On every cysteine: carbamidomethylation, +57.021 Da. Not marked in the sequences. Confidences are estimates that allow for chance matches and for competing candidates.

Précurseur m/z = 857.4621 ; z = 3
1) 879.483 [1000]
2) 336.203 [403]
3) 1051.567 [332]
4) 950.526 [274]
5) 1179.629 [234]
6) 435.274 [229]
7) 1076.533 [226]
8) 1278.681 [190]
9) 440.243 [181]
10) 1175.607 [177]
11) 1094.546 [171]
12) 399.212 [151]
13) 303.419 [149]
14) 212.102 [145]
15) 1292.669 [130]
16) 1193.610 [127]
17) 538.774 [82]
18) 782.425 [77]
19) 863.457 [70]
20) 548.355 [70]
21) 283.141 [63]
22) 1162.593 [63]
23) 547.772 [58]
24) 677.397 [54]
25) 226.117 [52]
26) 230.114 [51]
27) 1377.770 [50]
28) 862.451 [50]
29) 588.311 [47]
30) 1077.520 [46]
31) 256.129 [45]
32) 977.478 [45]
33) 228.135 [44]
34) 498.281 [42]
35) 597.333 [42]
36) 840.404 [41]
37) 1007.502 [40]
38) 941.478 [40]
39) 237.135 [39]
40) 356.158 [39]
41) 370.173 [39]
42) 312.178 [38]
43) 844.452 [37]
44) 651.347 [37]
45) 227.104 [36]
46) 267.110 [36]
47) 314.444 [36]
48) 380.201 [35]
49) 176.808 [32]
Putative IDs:
1. VVHVLEGESGSVVVQTAPGQVVSHR	99%
Chemical formula: C111H184N34O36 | Share of listed intensity explained: 87% | Bonds covered: 17 of 24 | From protein: Hyaluronan and proteoglycan link protein 4 (HAPLN4, A0ABI8ASM7) | Residues: 36-60 | Species: Felis catus | Observed mass: 2569.364 Da | Residues whose order the peaks leave open: V1-H3, G7-E8, S9-G10, G19-V21, H24-R25
Ions assigned: [(212.10, "internal-QT-H2O"), (226.12, "internal-APG"), (228.14, "internal-VQ"), (230.11, "internal-QT"), (237.14, "internal-VH"), (283.14, "internal-PGQ"), (312.18, "y2"), (336.20, "b3"), (399.21, "y3"), (435.27, "b4"), (440.24, "y8^2"), (498.28, "y4"), (538.77, "b11-H2O^2"), (547.77, "b11^2"), (548.36, "b5"), (588.31, "b12-H2O^2"), (677.40, "b6"), (782.43, "y7"), (862.45, "y8-NH3"), (863.46, "b8"), (879.48, "y8"), (950.53, "y9"), (1007.50, "b10"), (1051.57, "y10"), (1076.53, "b11-H2O"), (1094.55, "b11"), (1162.59, "y11-NH3"), (1175.61, "b12-H2O"), (1179.63, "y11"), (1193.61, "b12"), (1278.68, "y12"), (1292.67, "b13"), (1377.77, "y13")]

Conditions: Sample from Felis catus. Recorded for this sample: material: brain tissue; health: healthy. Digestion was done with trypsin. Precursors were fragmented using HCD; instrument: Q Exactive HF.